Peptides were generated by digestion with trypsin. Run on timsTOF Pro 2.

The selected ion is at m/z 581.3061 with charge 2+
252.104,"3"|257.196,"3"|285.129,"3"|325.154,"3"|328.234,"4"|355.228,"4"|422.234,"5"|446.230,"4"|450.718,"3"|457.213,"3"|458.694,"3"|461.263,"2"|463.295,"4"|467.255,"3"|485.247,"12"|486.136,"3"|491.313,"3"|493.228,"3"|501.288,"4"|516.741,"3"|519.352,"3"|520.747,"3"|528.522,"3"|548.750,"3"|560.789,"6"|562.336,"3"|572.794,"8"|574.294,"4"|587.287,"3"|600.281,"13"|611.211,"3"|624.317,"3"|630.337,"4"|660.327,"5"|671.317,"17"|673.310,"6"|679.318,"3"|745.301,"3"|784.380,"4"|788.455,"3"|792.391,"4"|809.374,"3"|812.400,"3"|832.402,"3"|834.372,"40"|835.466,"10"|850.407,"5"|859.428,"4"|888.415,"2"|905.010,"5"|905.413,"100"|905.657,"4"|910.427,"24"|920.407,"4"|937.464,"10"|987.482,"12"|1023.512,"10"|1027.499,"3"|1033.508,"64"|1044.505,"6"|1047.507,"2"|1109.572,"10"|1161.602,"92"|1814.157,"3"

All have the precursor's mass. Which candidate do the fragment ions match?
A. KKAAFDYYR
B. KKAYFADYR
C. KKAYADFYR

Answer: C
Matches among the b and y ions: 6 for A, 7 for B and 10 for C.

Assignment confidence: confident
Assignments: 485.25 -> y3; 600.28 -> y4; 671.32 -> y5; 834.37 -> y6; 905.41 -> y7; 1033.51 -> y8; 257.20 -> b2; 328.23 -> b3; 562.34 -> b5; 987.48 -> b8; 660.33 -> b6-NH3; 572.79 -> prec-NH3++; 1161.60 -> prec